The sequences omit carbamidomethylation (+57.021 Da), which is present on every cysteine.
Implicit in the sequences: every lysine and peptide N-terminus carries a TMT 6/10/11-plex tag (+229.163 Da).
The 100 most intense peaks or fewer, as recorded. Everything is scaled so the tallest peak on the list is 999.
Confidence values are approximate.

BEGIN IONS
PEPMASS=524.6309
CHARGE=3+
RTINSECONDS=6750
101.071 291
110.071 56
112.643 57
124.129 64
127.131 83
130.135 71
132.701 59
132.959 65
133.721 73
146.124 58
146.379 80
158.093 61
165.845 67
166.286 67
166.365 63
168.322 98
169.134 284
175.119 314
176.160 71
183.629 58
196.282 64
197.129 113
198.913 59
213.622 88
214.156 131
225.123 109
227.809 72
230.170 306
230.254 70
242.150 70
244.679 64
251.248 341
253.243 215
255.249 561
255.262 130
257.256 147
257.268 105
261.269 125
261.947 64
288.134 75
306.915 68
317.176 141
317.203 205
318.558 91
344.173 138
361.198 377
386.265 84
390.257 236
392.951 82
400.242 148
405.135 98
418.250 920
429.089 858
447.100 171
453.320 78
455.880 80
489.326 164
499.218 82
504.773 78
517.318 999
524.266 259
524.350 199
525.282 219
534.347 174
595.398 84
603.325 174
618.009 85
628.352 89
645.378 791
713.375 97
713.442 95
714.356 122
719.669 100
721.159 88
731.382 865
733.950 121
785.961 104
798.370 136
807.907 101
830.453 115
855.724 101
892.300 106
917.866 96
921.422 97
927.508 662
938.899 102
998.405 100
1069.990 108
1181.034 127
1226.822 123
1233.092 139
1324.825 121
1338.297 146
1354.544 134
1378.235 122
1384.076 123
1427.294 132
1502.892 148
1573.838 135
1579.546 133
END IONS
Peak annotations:
m/z 517.318: b3
m/z 418.250: b2
m/z 731.382: y5
m/z 645.378: b4
m/z 927.508: y7
m/z 361.198: y2
m/z 175.119: y1
m/z 230.170: tag ion
m/z 101.071: Imm-Q
m/z 390.257: a2
m/z 317.203: b1
m/z 603.325: y4
m/z 489.326: a3
m/z 400.242: b2-H2O
m/z 344.173: y2-NH3
m/z 714.356: y5-NH3
m/z 830.453: y6
m/z 713.375: y5-H2O
m/z 127.131: reporter
m/z 130.135: reporter
m/z 158.093: y1-NH3
Possible sequences: {"STVQPVQLEWR": "99%"}
Modifications: only the fixed ones | Molecular formula: C68[13C]4H115N18[15N]O20 | Monoisotopic mass: 1570.8670 Da | Error: +2.4 ppm | Share of listed intensity explained: 42% | Cleavages seen: 9 of 10 | Protein: Basement membrane-specific heparan sulfate proteoglycan core protein-like (A0A3Q2DKG6) | Residues the ladder does not order: L8-E9

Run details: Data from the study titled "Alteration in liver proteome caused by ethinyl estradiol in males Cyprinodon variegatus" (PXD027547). Organism: Cyprinodon variegatus. The sample: run type: fraction series; material: liver; sex: male; TMT mix: 5 ethinyl estradiol 100 ng/L pools and 5 solvent control (DMSO) pools; time: 7 days exposure. The peptides result from digestion with trypsin. Source instrument: LTQ Orbitrap Elite.